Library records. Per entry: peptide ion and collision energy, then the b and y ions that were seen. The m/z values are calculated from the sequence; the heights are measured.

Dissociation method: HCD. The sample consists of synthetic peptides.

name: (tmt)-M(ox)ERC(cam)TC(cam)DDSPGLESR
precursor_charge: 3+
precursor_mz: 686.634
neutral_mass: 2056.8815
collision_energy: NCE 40
Mz: [745.3839,262.1510,658.3519,860.4108,175.1190,561.2991,975.4378,1135.4684,329.6796,841.3489,777.8129,776.8276,391.1936,657.2597,1236.5161,700.7758,504.2776,1396.5468,599.7463,373.1956,377.2056,506.2482,834.3549,898.8762,1313.5122,331.6783]
I: [100,97,60,40,39,26,16,15,13,13,10,9,8,8,8,6,5,4,3,2,2,2,2,2,2,1]
label: ["y7","y2","y6","y8","y1","y5","y9","y10","y6++","y14++","b11++","y13++","y3","b8++","y11","b9++","y4","y12","b7++","y7++","b1","b2","b12++","b13++","b8","b3++"]

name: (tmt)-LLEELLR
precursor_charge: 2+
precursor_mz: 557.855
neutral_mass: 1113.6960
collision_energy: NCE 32
Mz: [827.5076,714.4235,175.1190,940.5917,401.2871,585.3809,772.4564,343.2543,530.3297,456.3383,659.3723,288.2030]
I: [100,95,90,51,40,38,36,31,31,15,12,5]
label: ["b5","b4","y1","b6","y3","b3","y6","b1","y4","b2","y5","y2"]

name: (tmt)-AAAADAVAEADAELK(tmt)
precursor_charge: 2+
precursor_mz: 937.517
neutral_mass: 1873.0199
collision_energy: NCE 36
Mz: [629.3456,689.4395,700.3827,376.2757,372.2444,443.2816,489.3598,301.2073,799.4511,514.3187,1075.5833,870.4882,875.5035,999.5308,618.4024,1185.5948,1245.6888,804.4664,1004.5461,1070.5680,1174.6517,1385.6746,1431.7528,1256.6320,1360.7157,1498.7587,1502.7899,1573.8270]
I: [100,58,54,53,45,43,43,39,38,24,21,19,18,16,15,15,15,10,10,7,7,5,5,4,4,2,2,2]
label: ["b5","y4","b6","y1","b2","b3","y2","b1","b7","b4","y8","b8","y6","b9","y3","b11","y10","y5","y7","b10","y9","b13","y12","b12","y11","b14","y13","y14"]

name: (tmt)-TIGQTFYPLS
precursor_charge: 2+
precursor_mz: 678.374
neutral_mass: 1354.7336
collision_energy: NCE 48
Mz: [629.3820,331.2179,730.4297,501.3234,444.3019,316.1867,219.1339,877.4981,1040.5614]
I: [100,69,63,59,54,24,18,14,1]
label: ["b4","b1","b5","b3","b2","y3","y2","b6","b7"]

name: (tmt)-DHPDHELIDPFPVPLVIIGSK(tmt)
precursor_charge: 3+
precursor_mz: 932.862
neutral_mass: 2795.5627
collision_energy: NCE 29
Mz: [651.3198,1055.7026,520.3292,1301.6323,480.7223,537.2643,633.4133,1251.8237,376.2757,746.4974,773.3804,871.4410,423.2865,463.3078,593.8063,694.3358,821.9068,1186.6053,1495.9449,1545.7535,482.2561,528.3549,699.8462,845.5658,960.4373,1073.5214,1082.5857]
I: [100,100,64,55,45,45,45,45,36,36,36,36,18,18,18,18,18,18,18,18,9,9,9,9,9,9,9]
label: ["b9++","y8","y3","b9","b6++","b7++","y4","y10","y1","y5","b11++","b13++","y6++","y2","b8++","b4","b12++","b8","y12","b11","b2","y8++","b10++","y6","b6","b7","b17++"]

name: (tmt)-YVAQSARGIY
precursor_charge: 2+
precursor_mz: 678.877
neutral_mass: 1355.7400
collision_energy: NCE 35
Mz: [393.2336,503.2876,865.4526,492.3019,964.5211,563.3391,691.3976,588.3403,531.7983,778.4297,849.4668,182.0812,794.4155,666.3569,579.3250,508.2878,295.1652]
I: [100,71,57,55,54,40,38,28,27,27,23,18,16,14,9,6,4]
label: ["b1","b7++","y8","b2","y9","b3","b4","b9++","b8++","b5","b6","y1","y7","y6","y5","y4","y2"]

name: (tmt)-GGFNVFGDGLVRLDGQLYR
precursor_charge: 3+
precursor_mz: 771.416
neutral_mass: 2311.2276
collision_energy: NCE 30
Mz: [645.3699,1023.5097,838.9515,636.3464,175.1190,988.0336,1069.5652,704.3929,931.4915,1080.5311,605.3245,864.4574,724.8960,751.3734,851.4613,731.3940,1013.5289,1193.6152,338.1823,491.2816,781.4380,854.4625,867.4623,908.4828,911.4839,287.1917,451.2664,510.7829,804.9283]
I: [100,46,45,32,16,13,13,11,11,7,6,6,4,4,4,3,3,3,2,2,2,2,2,2,2,1,1,1,1]
label: ["y11++","b8","b14++","y5","y1","b17++","b18++","b5","b16++","b9","b4","y7","b12++","y6","b6","y13++","y18++","b10","y2","b3","b13++","y15++","b15++","b7","y16++","b1","y3","y8++","y14++"]

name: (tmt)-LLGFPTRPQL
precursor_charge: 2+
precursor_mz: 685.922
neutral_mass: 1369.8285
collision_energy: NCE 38
Mz: [343.2543,660.4282,507.8185,357.2133,456.3383,915.5047,1028.5887,513.3598,711.4148,620.3742,260.1605,556.3449,614.3621,1014.6298,757.4810]
I: [100,68,52,50,41,41,41,39,28,10,7,2,2,2,1]
label: ["b1","b4","b7++","y3","b2","y8","y9","b3","y6","b9++","y2","b8++","y5","b7","b5"]

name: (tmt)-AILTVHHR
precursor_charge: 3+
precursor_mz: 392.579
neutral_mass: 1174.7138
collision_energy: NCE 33
Mz: [175.1190,414.2914,449.2368,527.3754,225.1220,312.1779,628.4232,301.2073,548.3052,649.3528,727.4915]
I: [100,83,80,55,50,49,46,35,22,20,12]
label: ["y1","b2","y3","b3","y3++","y2","b4","b1","y4","y5","b5"]

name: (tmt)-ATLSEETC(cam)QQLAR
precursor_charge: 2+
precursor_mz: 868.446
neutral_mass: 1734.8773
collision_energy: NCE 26
Mz: [860.4563,1221.5529,1435.6846,301.2073,515.3391,402.2550,175.1190,876.4356,1334.6368,1005.4782,731.4137,961.5040,602.3711,1561.7729,1134.5208,1121.5345,1249.5931,1490.7358,246.1561,1377.6517,775.3879,359.2401,615.3573]
I: [100,85,79,76,59,49,46,45,44,42,40,31,28,28,24,20,20,17,14,14,12,11,11]
label: ["b6","y10","y12","b1","b3","b2","y1","y7","y11","y8","b5","b7","b4","b12","y9","b8","b9","b11","y2","b10","y6","y3","y5"]

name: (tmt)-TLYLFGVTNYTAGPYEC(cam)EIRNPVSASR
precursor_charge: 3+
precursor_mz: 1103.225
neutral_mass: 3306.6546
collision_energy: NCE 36
Mz: [607.3653,444.3019,720.4493,175.1190,331.2179,924.5392,867.5178,616.3413,1023.6076,1294.6135,1221.0793,500.2883,730.3842,1351.1555,644.8250,1143.0344,420.2201,1124.6553,1238.6982,953.9575,999.5694,1432.6873,1567.2787,262.1510,867.9150,1289.6461,1489.2292,1192.5686,333.1881,886.4854,903.4336,1035.4891,1092.5106,1288.6427,519.2885]
I: [100,78,77,68,68,58,52,41,40,34,32,31,26,26,25,20,19,17,15,14,14,14,14,10,10,10,10,9,8,8,8,8,8,8,5]
label: ["b3","b2","b4","y1","b1","b6","b5","y6","b7","y23++","y22++","y9++","y7","y24++","y11++","y20++","y4","b8","b9","y17++","y9","y25++","b26++","y2","y15++","b20++","y26++","y21++","y3","y8","y16++","y18++","y19++","y11","y5"]